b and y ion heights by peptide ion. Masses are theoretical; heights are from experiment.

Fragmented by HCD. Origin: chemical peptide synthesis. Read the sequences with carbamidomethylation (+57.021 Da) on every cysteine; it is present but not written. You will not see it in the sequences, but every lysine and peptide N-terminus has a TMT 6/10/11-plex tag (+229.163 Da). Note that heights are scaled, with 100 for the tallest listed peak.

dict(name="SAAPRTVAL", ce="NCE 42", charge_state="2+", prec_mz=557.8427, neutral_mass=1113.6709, peaks=[
    (132.1019,12,"y1"),
    (203.1390,17,"y2"),
    (317.2022,16,"b1"),
    (356.7188,28,"b5^2+"),
    (364.2267,1,"y7^2+"),
    (388.2393,26,"b2"),
    (407.2426,9,"b6^2+"),
    (456.7769,9,"b7^2+"),
    (459.2765,100,"b3"),
    (492.2954,10,"b8^2+"),
    (556.3292,4,"b4"),
    (656.4090,12,"y6"),
    (727.4461,9,"y7"),
    (798.4832,12,"y8"),
    (912.5464,2,"b7")
])

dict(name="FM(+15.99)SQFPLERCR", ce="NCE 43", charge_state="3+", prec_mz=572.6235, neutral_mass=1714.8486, peaks=[
    (175.1190,100,"y1"),
    (246.1290,32,"y3^2+"),
    (310.6503,5,"y4^2+"),
    (335.1496,30,"y2"),
    (367.1923,3,"y5^2+"),
    (377.2386,55,"b1"),
    (415.7187,46,"y6^2+"),
    (489.2529,14,"y7^2+"),
    (491.2507,12,"y3"),
    (524.2740,24,"b2"),
    (553.2822,28,"y8^2+"),
    (596.7982,15,"y9^2+"),
    (611.3060,11,"b3"),
    (620.2933,4,"y4"),
    (691.3604,8,"b9^2+"),
    (733.3774,7,"y5"),
    (739.3646,16,"b4"),
    (830.4301,20,"y6"),
    (977.4985,3,"y7"),
    (1192.5891,3,"y9")
])

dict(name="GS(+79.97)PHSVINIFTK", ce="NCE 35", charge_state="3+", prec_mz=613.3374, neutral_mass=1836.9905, peaks=[
    (344.6545,42,"b4^2+"),
    (376.2757,56,"y1"),
    (388.1705,55,"b5^2+"),
    (437.7047,41,"b6^2+"),
    (454.1900,21,"b2"),
    (477.3234,62,"y2"),
    (494.2467,31,"b7^2+"),
    (551.2682,65,"b8^2+"),
    (607.8102,12,"b9^2+"),
    (624.3918,100,"y3"),
    (688.3017,8,"b4"),
    (737.4759,20,"y4"),
    (851.5188,44,"y5"),
    (964.6029,20,"y6"),
    (1150.7034,6,"y8")
])

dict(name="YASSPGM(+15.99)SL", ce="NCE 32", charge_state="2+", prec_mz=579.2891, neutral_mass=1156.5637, peaks=[
    (132.1019,10,"y1"),
    (219.1339,43,"y2"),
    (366.1693,5,"y3"),
    (393.2336,7,"b1"),
    (464.2707,12,"b2"),
    (520.2436,22,"y5"),
    (551.3027,22,"b3"),
    (638.3347,100,"b4"),
    (792.4089,77,"b6"),
    (939.4443,23,"b7"),
    (1026.4763,2,"b8")
])